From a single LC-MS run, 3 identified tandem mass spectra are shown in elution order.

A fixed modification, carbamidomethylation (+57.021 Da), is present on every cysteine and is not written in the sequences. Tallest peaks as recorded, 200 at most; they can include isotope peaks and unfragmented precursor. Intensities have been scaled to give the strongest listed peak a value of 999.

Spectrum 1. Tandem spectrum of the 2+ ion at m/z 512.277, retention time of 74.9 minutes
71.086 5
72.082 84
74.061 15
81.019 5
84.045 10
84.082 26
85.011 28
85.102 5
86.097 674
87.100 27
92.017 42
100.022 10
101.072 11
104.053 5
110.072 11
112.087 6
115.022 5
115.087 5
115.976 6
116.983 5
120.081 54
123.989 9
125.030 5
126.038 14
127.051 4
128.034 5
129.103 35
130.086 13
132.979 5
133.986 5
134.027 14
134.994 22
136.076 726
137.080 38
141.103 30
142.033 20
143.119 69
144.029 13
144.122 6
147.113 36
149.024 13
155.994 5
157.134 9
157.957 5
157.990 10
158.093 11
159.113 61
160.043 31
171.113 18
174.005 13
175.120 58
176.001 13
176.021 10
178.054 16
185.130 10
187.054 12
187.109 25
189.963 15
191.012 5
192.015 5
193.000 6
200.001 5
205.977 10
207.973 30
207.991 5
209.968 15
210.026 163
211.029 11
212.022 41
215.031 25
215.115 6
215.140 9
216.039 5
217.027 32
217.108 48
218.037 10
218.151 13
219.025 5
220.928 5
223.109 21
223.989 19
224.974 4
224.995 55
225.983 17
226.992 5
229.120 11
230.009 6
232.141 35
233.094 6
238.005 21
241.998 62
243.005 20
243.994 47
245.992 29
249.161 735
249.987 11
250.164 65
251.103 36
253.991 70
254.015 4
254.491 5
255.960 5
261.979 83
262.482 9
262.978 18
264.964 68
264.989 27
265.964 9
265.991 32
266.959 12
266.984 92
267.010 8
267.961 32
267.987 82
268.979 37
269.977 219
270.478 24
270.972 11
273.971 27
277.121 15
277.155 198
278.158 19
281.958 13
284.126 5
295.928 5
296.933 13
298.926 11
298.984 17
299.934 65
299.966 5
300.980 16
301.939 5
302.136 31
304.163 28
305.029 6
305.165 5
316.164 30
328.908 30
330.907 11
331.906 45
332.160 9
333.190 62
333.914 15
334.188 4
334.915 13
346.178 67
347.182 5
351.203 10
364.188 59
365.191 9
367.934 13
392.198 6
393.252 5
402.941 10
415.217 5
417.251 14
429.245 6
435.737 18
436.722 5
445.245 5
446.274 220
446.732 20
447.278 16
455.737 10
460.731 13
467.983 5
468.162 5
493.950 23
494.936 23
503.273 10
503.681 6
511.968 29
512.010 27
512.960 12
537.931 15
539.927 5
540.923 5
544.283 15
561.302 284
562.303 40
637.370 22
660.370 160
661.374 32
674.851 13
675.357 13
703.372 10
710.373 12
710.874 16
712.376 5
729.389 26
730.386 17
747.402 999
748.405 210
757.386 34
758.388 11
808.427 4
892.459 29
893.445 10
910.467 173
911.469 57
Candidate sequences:
1. LYSVDLTGR | 99%
Elemental formula: C45H74N12O15 | Neutral mass: 1022.539 Da | Stretches of unproven order: none
Assigned peaks: 72.082 V immonium; 74.061 T immonium; 86.097 L/I immonium; 87.100 L/I immonium iso1; 112.087 R-NH3 immonium; 136.076 Y immonium; 137.080 Y immonium iso1; 158.093 y1-NH3; 159.113 int SV-CO; 175.120 y1; 187.109 int SV; 215.115 y2-NH3; 215.140 int LT; 223.109 int YS-CO; 229.120 int DL; 232.141 y2; 233.094 int YS-H2O; 249.161 a2; 250.164 a2 iso1; 251.103 int YS; 277.155 b2; 278.158 b2 iso1; 284.126 int SVD-H2O; 302.136 int SVD; 316.164 y3-NH3; 333.190 y3; 346.178 b3-H2O; 347.182 b3-H2O iso1; 364.188 b3; 365.191 b3 iso1; 415.217 int SVDL; 429.245 y4-NH3; 445.245 b4-H2O; 446.274 y4; 446.732 y8-H2O^2+; 447.278 y4 iso1; 455.737 y8^2+; 503.273 precursor-H2O^2+; 561.302 y5; 562.303 y5 iso1; 660.370 y6; 661.374 y6 iso1; 729.389 y7-H2O; 747.402 y7; 748.405 y7 iso1; 892.459 y8-H2O; 893.445 y8-NH3; 910.467 y8; 911.469 y8 iso1

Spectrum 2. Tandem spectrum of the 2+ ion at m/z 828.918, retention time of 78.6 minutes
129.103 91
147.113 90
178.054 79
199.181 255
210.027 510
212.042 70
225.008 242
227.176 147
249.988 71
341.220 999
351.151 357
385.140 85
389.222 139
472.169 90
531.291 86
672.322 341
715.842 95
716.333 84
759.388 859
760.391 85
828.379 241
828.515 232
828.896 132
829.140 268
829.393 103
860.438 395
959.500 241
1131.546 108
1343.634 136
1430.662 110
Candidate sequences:
1. LISPDGDVTPMGTTPR | 90%
Elemental formula: C70H117N19O25S | Neutral mass: 1655.821 Da | Stretches of unproven order: P4-D5, G6-D7, P10-M11, G12-R16
Assigned peaks: 199.181 a2; 227.176 b2; 385.140 int PDGD; 531.291 y5; 672.322 y13^2+; 715.842 y14^2+; 759.388 y7; 760.391 y7 iso1; 860.438 y8; 959.500 y9; 1131.546 y11; 1343.634 y13; 1430.662 y14

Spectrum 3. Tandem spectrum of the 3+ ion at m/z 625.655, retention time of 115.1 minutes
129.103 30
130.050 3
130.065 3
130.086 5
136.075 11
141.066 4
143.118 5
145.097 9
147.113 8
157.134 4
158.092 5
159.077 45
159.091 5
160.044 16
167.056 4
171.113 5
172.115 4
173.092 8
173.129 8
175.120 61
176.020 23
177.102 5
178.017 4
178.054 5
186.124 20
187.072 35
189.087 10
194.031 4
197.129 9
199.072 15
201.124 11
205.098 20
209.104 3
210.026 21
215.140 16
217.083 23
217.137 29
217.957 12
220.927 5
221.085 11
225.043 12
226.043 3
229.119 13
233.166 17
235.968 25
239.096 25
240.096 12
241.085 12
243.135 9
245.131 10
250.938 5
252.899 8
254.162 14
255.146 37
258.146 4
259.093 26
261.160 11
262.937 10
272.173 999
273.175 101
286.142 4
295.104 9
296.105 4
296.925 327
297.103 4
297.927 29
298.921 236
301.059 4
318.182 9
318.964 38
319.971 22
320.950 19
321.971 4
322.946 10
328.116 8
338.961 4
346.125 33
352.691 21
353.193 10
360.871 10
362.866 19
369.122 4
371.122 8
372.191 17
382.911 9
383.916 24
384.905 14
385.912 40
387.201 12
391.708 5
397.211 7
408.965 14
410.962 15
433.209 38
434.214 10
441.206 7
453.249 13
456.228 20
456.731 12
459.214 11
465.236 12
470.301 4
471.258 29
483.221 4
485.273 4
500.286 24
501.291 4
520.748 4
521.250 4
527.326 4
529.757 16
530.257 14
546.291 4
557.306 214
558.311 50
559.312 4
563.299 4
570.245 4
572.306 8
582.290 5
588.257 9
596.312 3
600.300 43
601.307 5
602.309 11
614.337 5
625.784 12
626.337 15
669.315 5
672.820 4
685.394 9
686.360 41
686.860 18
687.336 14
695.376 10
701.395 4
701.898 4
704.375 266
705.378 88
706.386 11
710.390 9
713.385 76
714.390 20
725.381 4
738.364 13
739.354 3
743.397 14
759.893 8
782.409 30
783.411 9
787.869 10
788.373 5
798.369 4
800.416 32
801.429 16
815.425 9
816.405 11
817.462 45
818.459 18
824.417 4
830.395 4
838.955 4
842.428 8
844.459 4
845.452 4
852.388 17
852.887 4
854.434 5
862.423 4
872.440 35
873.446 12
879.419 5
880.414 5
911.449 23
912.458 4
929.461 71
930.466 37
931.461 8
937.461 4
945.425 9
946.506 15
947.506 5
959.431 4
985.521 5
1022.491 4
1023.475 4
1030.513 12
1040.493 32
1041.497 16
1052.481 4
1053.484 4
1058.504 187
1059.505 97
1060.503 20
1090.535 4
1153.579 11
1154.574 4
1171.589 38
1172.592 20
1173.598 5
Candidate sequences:
1. DAGKVELSEEIFGLDPR | 99%
Elemental formula: C82H131N21O29 | Neutral mass: 1873.943 Da | Stretches of unproven order: D1-A2, G3-K4
Assigned peaks: 143.118 int GL-CO; 158.092 y1-NH3; 159.077 a2; 171.113 int GL; 173.129 int LS-CO; 175.120 y1; 177.102 int FG-CO; 186.124 int GK; 187.072 b2; 189.087 int SE-CO; 199.072 int SE-H2O; 201.124 int LS; 205.098 int FG; 215.140 int EL-CO; 217.083 int SE; 229.119 int VE; 233.166 int IF-CO; 241.085 int EE-H2O; 243.135 int EL; 254.162 y2-H2O; 255.146 y2-NH3; 259.093 int EE; 261.160 int IF; 272.173 y2; 273.175 y2 iso1; 286.142 int GLD; 318.182 int IFG; 328.116 int SEE-H2O; 346.125 int SEE; 352.691 y6^2+; 353.193 y6^2+ iso1; 372.191 b4; 387.201 y3; 391.708 b8-H2O^2+; 433.209 int FGLD; 434.214 int FGLD iso1; 453.249 b5-H2O; 456.228 b9-H2O^2+; 456.731 b9-H2O^2+ iso1; 459.214 int ELSE; 465.236 b9^2+; 470.301 int KVEL; 471.258 b5; 500.286 y4; 501.291 y4 iso1; 520.748 b10-H2O^2+; 521.250 b10-H2O^2+ iso1; 529.757 b10^2+; 530.257 b10^2+ iso1; 557.306 y5; 558.311 y5 iso1; 559.312 y5 iso2; 572.306 a6; 582.290 b6-H2O; 600.300 b6; 601.307 b6 iso1; 685.394 a7; 686.360 y6-H2O; 695.376 b7-H2O; 704.375 y6; 705.378 y6 iso1; 706.386 y6 iso2; 713.385 b7; 714.390 b7 iso1; 782.409 b8-H2O; 783.411 b8-H2O iso1; 800.416 b8; 817.462 y7; 818.459 y7 iso1; 911.449 b9-H2O; 912.458 b9-H2O iso1; 929.461 b9; 930.466 b9 iso1; 931.461 b9 iso2; 946.506 y8; 947.506 y8 iso1; 1030.513 a10; 1040.493 b10-H2O; 1041.497 b10-H2O iso1; 1058.504 b10; 1059.505 b10 iso1; 1060.503 b10 iso2; 1153.579 b11-H2O; 1154.574 b11-H2O iso1; 1171.589 b11; 1172.592 b11 iso1; 1173.598 b11 iso2

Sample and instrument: Enzyme: trypsin. Mass spectrometer: Q Exactive.